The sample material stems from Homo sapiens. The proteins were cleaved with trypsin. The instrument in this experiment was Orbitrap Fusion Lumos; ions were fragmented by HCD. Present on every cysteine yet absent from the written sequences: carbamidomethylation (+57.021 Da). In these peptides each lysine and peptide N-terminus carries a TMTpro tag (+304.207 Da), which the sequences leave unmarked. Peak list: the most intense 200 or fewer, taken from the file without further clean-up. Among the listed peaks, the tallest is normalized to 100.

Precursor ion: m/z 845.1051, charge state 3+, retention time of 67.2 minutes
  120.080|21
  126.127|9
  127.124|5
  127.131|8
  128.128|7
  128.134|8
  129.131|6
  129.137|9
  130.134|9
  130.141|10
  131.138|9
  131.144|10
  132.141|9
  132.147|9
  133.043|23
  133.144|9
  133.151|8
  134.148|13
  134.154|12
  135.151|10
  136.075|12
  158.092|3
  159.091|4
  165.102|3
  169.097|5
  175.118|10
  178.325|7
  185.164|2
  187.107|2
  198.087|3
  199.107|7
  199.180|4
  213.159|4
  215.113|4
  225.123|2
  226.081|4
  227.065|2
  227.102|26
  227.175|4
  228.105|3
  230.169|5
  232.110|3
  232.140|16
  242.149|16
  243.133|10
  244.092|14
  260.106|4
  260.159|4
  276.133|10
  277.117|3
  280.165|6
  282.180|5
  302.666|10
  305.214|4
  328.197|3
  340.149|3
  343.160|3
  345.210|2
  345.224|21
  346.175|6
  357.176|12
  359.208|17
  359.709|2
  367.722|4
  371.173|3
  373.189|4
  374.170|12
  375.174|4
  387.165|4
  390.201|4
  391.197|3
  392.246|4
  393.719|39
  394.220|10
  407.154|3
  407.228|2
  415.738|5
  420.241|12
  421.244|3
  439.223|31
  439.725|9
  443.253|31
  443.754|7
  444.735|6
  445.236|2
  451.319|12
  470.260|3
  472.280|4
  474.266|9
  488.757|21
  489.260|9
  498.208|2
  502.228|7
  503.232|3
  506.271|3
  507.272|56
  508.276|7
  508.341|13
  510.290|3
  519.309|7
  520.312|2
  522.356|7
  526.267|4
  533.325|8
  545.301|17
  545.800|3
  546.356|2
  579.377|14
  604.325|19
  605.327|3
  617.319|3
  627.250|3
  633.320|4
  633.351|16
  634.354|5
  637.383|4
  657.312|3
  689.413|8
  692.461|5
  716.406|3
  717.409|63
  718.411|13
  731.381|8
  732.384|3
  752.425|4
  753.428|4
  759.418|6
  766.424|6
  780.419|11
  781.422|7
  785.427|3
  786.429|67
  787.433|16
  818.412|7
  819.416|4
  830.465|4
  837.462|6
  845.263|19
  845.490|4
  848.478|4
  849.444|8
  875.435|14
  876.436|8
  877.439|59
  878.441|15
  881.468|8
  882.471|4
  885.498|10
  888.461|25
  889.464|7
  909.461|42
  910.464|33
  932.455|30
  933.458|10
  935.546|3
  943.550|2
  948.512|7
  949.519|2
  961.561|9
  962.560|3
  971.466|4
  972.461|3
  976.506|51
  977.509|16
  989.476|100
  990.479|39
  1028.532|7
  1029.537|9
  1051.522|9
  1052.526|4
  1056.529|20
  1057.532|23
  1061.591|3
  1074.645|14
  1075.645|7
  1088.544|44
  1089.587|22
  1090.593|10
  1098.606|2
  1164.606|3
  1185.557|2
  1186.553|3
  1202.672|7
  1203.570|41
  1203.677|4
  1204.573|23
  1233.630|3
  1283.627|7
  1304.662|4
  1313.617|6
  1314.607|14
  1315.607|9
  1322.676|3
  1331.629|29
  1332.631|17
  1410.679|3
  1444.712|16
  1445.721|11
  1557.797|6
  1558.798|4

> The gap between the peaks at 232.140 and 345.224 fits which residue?
Gap: 113.084 | Match: leucine or isoleucine (L/I) | Residue mass: 113.084

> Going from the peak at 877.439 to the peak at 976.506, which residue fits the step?
Subtraction gives 99.067, which matches the residue mass of valine (V) (99.068).

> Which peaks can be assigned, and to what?
reporter 126.13
reporter 127.12
reporter 127.13
reporter 128.13
reporter 128.13
reporter 129.13
reporter 129.14
reporter 130.13
reporter 130.14
reporter 131.14
reporter 131.14
reporter 132.14
reporter 132.15
immonium C(cam) 133.04
reporter 133.14
reporter 133.15
reporter 134.15
reporter 134.15
reporter 135.15
y1-NH3 158.09
immonium W 159.09
y1 175.12
int(VL-CO) 185.16
int(LL-CO) 199.18
int(VL) 213.16
y2-NH3 215.11
int(EL-H2O) 225.12
int(LL) 227.18
int(CV-CO) 232.11
y2 232.14
int(LQ) 242.15
int(EL) 243.13
int(QD) 244.09
int(CV) 260.11
intact tag 305.21
y3-NH3 328.20
int(QDV) 343.16
y3 345.22
int(LQD) 357.18
int(PLC) 371.17
int(LCV) 373.19
int(WAE) 387.17
b1 392.25
int(LLQD) 470.26
y4 474.27
b2 507.27
b2 M+1 508.28
y5 545.30
b3 604.33
b3 M+1 605.33
y13-H2O^2 657.31
a4 689.41
b4 717.41
b4 M+1 718.41
y6 731.38
y6 M+1 732.38
y7 818.41
y7 M+1 819.42
a5 849.44
y8 875.44
y8 M+1 876.44
b5 877.44
b5 M+1 878.44
y9 932.46
y9 M+1 933.46
a6 948.51
a6 M+1 949.52
y10-H2O 971.47
y10-H2O M+1 972.46
b6 976.51
b6 M+1 977.51
y10 989.48
y10 M+1 990.48
a7 1061.59
y11 1088.54
b7 1089.59
b7 M+1 1090.59
y12-H2O 1185.56
y12-NH3 1186.55
b8 1202.67
y12 1203.57
b8 M+1 1203.68
y12 M+1 1204.57
y13-H2O 1313.62
y13-NH3 1314.61
y13-NH3 M+1 1315.61
y13 1331.63
y13 M+1 1332.63
y14 1444.71
y14 M+1 1445.72
y15 1557.80
y15 M+1 1558.80

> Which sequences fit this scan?
SDPLCVLLQDVGGGSWAELGR
ID confidence: near certain

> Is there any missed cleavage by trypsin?
Count: 0.

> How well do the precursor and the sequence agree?
The error is -1.3 ppm relative to the theoretical m/z of 845.1062.